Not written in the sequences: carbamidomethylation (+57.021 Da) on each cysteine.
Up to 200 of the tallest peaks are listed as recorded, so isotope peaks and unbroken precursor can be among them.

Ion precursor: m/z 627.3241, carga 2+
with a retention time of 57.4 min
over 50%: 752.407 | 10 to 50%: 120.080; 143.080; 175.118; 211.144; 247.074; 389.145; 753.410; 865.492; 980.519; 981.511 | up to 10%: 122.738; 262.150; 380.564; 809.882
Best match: AAMDLPFFVSR, very strong, 99%
Modifications: none | Share of listed intensity explained: 86% | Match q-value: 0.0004 | Protein match: Elongator complex protein 5 (CELE_W09B6.4, A0A486WV58)
Labelled peaks: immonium F (120.08) | b2 (143.08) | y1 (175.12) | int. LP (211.14) | int. MD (247.07) | y2 (262.15) | b4 (389.15) | y6 (752.41) | y6 iso1 (753.41) | y7 (865.49) | y8 (980.52)

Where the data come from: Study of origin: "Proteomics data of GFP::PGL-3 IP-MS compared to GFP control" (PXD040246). Sample species: Caenorhabditis elegans. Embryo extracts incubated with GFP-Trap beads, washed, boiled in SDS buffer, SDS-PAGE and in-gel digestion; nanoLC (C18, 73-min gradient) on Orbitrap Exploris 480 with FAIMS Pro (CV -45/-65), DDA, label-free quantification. Experimental condition: material: embryos; treatment: heat stress (26 °C); extract: GFP-Trap immunoprecipitation. The digest was prepared with trypsin. Mass spectrometer Orbitrap Exploris 480, fragmentation HCD.